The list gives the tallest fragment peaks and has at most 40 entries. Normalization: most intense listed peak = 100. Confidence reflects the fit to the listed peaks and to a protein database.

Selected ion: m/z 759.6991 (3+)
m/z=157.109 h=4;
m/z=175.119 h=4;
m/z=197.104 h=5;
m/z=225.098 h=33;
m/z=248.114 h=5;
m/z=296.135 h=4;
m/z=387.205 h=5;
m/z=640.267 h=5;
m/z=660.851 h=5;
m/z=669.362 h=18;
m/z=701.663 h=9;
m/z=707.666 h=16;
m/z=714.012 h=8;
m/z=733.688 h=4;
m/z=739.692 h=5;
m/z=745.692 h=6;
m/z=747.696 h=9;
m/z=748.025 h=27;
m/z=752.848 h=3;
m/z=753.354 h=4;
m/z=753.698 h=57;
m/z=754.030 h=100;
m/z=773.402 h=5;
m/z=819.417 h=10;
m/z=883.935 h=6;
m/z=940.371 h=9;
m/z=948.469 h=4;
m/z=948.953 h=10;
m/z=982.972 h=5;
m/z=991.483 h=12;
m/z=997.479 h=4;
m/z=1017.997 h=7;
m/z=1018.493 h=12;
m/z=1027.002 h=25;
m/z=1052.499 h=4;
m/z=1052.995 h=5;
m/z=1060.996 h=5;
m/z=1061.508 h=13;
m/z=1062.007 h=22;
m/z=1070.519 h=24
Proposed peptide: HSASQEGQDTIRGHPGSSRGGR
Conf.: 90%
PTMs: none; Elemental formula: C89H145N37O34; Precursor mass error: +0.0 ppm; Protein: Filaggrin (FLG, P20930); Taxon: Homo sapiens; Measured neutral mass: 2276.075 Da; Order not shown by the fragments: S4-Q5, G7-D9, T10-H14, P15-G21
Identified fragments:
m/z=157.109 h=4 id=y1-H2O;
m/z=175.119 h=4 id=y1;
m/z=197.104 h=5 id=a2;
m/z=225.098 h=33 id=b2;
m/z=248.114 h=5 id=unknown;
m/z=296.135 h=4 id=b3;
m/z=387.205 h=5 id=y8^2;
m/z=640.267 h=5 id=b6;
m/z=660.851 h=5 id=y13-NH3^2;
m/z=669.362 h=18 id=y13^2;
m/z=701.663 h=9 id=unknown;
m/z=707.666 h=16 id=unknown;
m/z=714.012 h=8 id=y21^3;
m/z=733.688 h=4 id=unknown;
m/z=739.692 h=5 id=unknown;
m/z=745.692 h=6 id=unknown;
m/z=747.696 h=9 id=unknown;
m/z=748.025 h=27 id=unknown;
m/z=752.848 h=3 id=b14^2;
m/z=753.354 h=4 id=b14^2+i;
m/z=753.698 h=57 id=p-H2O^3;
m/z=754.030 h=100 id=p-NH3^3;
m/z=773.402 h=5 id=y8;
m/z=819.417 h=10 id=y16^2;
m/z=883.935 h=6 id=y17^2;
m/z=940.371 h=9 id=b9;
m/z=948.469 h=4 id=unknown;
m/z=948.953 h=10 id=unknown;
m/z=982.972 h=5 id=y19-NH3^2;
m/z=991.483 h=12 id=y19^2;
m/z=997.479 h=4 id=unknown;
m/z=1017.997 h=7 id=y20-H2O^2;
m/z=1018.493 h=12 id=y20-NH3^2;
m/z=1027.002 h=25 id=y20^2;
m/z=1052.499 h=4 id=unknown;
m/z=1052.995 h=5 id=unknown;
m/z=1060.996 h=5 id=unknown;
m/z=1061.508 h=13 id=y21-H2O^2;
m/z=1062.007 h=22 id=y21-NH3^2;
m/z=1070.519 h=24 id=y21^2

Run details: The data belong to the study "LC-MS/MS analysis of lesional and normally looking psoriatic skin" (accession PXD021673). The sample was obtained from Homo sapiens. The protein sample was treated with trypsin for digestion. Precursors were fragmented using HCD; instrument: Q Exactive.